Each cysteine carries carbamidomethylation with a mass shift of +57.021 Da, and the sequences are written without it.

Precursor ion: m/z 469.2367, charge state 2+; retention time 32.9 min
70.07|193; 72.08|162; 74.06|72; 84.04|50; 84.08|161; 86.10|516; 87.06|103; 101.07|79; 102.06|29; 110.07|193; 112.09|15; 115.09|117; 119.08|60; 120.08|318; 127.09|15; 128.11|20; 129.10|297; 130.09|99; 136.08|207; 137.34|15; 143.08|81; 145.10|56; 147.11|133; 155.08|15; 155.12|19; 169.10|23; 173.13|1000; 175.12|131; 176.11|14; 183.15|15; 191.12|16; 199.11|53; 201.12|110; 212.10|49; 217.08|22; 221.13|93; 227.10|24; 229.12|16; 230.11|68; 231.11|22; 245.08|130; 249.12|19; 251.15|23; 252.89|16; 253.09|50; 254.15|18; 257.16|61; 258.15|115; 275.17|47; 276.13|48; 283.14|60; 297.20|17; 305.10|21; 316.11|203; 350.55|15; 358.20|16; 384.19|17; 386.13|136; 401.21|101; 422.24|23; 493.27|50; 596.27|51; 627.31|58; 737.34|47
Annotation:
mz,ion
147.11,y1
275.17,y2
422.24,y3
493.27,y4
737.34,y6
201.12,b2
129.10,y1-H2O
130.09,y1-NH3
257.16,y2-H2O
258.15,y2-NH3
173.13,a2
217.08,int DE-CO
229.12,int LD
245.08,int DE
276.13,int FQ
316.11,int DEA
84.04,imm(E-H2O)
84.08,imm(K-NH3)
86.10,imm(L/I)
101.07,imm(Q)
102.06,imm(E)
120.08,imm(F)
Candidate: SLDEAFQK
Match confidence: near certain
Alternative assignments: nothing close
Chemical formula: C41H64N10O15 | Theoretical neutral mass: 936.4553 Da | Share of listed intensity explained: 59% | Source protein: Apolipoprotein A1/A4/E (HYPDE_30033, N0BAX7) | Residues: 417-424 | Residues whose order the peaks leave open: S1-L2, D3-E4

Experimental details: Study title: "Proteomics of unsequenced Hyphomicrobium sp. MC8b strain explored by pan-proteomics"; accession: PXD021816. Organism: Hyphomicrobium sp. MC8b. The sample: strain: MC8b; material: cells; medium: mineral minimal medium; time: exponential phase; genome: PRJEB40967. The proteins had been digested by trypsin. Acquisition instrument: Q Exactive HF.